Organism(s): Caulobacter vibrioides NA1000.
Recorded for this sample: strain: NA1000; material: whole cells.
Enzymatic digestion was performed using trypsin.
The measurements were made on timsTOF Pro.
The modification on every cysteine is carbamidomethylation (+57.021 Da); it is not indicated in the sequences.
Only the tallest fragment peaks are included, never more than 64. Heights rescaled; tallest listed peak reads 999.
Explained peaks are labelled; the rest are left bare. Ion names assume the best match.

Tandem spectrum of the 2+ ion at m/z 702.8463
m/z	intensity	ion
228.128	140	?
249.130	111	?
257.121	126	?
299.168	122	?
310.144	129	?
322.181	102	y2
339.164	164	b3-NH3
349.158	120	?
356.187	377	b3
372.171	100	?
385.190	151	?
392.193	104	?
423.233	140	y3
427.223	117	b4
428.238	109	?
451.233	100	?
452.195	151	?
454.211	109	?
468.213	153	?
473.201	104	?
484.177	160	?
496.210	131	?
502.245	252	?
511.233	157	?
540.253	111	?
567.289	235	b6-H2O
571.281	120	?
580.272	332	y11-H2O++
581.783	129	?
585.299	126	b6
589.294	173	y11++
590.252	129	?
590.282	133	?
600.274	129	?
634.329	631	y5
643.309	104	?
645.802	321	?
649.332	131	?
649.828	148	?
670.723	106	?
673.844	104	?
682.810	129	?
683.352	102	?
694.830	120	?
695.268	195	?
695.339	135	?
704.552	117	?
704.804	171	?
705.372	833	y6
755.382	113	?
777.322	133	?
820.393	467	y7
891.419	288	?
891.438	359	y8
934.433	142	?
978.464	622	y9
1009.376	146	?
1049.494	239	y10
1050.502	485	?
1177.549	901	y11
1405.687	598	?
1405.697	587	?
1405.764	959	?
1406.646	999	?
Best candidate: VQQASADAPNTFR
Confidence: 99%
Share of listed intensity explained: 38% | Cleavages seen: 9 of 12 | Protein match: 2-keto-4-pentenoate hydratase family protein (CCNA_01577, A0A0H3C8F6) | Location: 90-102